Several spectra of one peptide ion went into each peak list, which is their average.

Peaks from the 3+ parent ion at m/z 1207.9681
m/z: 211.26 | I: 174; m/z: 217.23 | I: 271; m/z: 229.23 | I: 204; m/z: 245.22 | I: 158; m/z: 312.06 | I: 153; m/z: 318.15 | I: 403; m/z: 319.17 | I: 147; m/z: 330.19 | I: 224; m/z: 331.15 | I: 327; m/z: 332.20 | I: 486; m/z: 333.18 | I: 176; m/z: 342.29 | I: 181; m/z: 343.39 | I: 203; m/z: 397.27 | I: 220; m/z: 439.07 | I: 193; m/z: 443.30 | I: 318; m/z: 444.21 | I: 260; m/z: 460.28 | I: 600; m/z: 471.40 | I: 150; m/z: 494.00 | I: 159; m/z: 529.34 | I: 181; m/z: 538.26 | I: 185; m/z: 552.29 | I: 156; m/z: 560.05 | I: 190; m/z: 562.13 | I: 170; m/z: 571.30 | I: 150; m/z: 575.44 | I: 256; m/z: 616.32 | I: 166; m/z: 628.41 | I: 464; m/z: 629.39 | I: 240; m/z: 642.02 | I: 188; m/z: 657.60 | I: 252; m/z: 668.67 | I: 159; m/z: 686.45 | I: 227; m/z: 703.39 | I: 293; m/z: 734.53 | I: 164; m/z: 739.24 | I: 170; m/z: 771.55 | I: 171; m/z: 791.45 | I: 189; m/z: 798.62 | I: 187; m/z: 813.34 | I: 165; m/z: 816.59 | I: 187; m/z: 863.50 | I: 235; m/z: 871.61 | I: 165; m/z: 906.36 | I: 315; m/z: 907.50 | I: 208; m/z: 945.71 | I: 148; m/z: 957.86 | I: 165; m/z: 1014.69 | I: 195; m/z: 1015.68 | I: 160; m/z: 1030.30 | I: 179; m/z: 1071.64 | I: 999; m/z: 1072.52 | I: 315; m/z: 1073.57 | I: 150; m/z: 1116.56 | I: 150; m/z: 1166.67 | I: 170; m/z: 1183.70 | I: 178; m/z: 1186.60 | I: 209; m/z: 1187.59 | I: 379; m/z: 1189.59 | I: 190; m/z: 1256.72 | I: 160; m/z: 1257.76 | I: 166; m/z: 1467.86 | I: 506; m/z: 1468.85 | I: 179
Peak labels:
- b3, 342.29
- b4, 443.30
- y4, 460.28
- y5, 575.44
- y6, 703.39
- y14 2+, 734.53
- y7, 816.59
- y18 2+, 957.86
- y9, 1014.69
- y9 M+1, 1015.68
- y10, 1071.64
- y10 M+1, 1072.52
- b12, 1183.70
- y11, 1186.60
- y12, 1257.76
- y14, 1467.86
- y14 M+1, 1468.85
Likeliest peptide: IIDTLIEAGADALELGIPFSDPLADGPTIQN[Deamidated]ATLR 0.90
Matched intensity: 34%
Source protein: Tryptophan synthase alpha chain (trpA, P0A877)
Protein positions: 36-70

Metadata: Organism of origin: Escherichia coli. Fragmentation mode: HCD. MS2 resolution: low (0.5 m/z tolerance).